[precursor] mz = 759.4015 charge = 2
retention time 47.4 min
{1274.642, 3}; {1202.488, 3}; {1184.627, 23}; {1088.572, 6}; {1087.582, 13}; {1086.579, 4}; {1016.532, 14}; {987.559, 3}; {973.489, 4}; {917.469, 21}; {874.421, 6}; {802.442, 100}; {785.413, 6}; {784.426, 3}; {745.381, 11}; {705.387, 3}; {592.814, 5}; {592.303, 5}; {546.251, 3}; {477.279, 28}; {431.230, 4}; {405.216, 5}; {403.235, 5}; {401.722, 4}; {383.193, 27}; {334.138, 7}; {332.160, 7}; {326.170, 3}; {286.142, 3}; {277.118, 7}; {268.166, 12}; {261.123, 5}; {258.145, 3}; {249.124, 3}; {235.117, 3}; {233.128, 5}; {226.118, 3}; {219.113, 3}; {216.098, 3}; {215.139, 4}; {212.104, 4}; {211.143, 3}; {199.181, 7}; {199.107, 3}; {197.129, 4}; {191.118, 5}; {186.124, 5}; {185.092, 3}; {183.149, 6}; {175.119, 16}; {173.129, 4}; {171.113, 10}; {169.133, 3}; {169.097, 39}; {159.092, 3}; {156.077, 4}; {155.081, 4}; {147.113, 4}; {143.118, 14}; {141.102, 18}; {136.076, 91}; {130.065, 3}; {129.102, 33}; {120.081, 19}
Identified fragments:
- y1 +R, 175.119
- y4 +SKS, 477.279
- y5 +D, 592.303
- y6 +L, 705.387
- y7 +P, 802.442
- y7(2+), 401.722
- y8 +D, 917.469
- y9 +V, 1016.532
- y10 +A, 1087.582
- y11 +P, 1184.627
- y11(2+), 592.814
- b2 +GI, 171.113
- b4 +YP, 431.230
- y7-H2O, 784.426
- y7-NH3, 785.413
- a2, 143.118
- a4, 403.235
- internal-PA-CO, 141.102
- internal-PA, 169.097
- internal-PL-CO, 183.149
- internal-PL, 211.143
- internal-YP-CO, 233.128
- internal-YP, 261.123
- internal-PAV, 268.166
- internal-AVD, 286.142
- internal-DPL, 326.170
- internal-YPA, 332.160
- internal-PAVD, 383.193
- imm Y, 136.076
Candidate: GIYPAVDPLDSKSR, 99%
Calculated mass: 1516.7886 Da; Precursor mass error: -0.1 ppm; Explained intensity: 72%; Backbone bonds with an ion: 10 of 13; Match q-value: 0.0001; Observed mass: 1516.788 Da; Cleavage: one end was not made by the enzyme; Order not fixed by the main ion series: G1-I2, S11-S13

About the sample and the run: Protein cleavage by trypsin. The peptides were measured on Q Exactive HF.